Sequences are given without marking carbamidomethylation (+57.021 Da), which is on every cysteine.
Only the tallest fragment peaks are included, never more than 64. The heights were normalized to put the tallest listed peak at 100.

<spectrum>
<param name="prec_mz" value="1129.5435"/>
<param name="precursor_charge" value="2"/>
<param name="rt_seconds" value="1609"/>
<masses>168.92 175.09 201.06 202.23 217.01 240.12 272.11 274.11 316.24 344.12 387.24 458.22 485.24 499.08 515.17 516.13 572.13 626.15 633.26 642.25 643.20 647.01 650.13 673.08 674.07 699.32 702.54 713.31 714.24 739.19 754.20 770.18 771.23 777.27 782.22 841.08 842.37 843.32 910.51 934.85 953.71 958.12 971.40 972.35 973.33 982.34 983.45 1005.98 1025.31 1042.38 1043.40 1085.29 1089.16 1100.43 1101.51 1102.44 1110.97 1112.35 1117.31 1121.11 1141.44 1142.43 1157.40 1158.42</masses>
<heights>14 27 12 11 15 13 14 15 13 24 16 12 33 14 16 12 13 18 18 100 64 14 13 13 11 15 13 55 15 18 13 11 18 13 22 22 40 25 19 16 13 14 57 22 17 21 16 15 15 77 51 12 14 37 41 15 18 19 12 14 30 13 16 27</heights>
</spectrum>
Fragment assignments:
- 175.09: y1 +R
- 274.11: y2 +V
- 387.24: y3 +I
- 458.22: y4 +A
- 642.25: y6 +PS
- 713.31: y7 +A
- 842.37: y8 +E
- 971.40: y9 +E
- 1042.38: y10 +A
- 1141.44: y11 +V
- 217.01: b2 +SE
- 673.08: b6
- 1117.31: b10
- 770.18: b7-H2O
- 714.24: y7 13C
- 843.32: y8 13C
- 1043.40: y10 13C
- 1142.43: y11 13C
Hits:
- SELDDLDSNQVAEEAPSAIVR [0.99]
Modified residues: none
Formula: C93H152N26O39
Calculated monoisotopic mass: 2257.0710 Da
Explained intensity: 41%
Backbone bonds with an ion: 12 of 20

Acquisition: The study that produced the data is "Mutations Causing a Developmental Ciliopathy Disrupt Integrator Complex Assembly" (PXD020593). Species in the dataset: Drosophila melanogaster and Homo sapiens. Nuclear extracts, anti-FLAG agarose immunoprecipitation, S-Trap digestion with trypsin; nanoLC-MS/MS on C18 PepMap column, Orbitrap Fusion, positive mode top-speed DDA with ion-trap CID MS/MS, label free. Experimental condition: strain: S2. Proteolytic enzyme: trypsin. Acquisition instrument: Orbitrap Fusion. Fragment masses are of low resolution, good to about 0.5 m/z.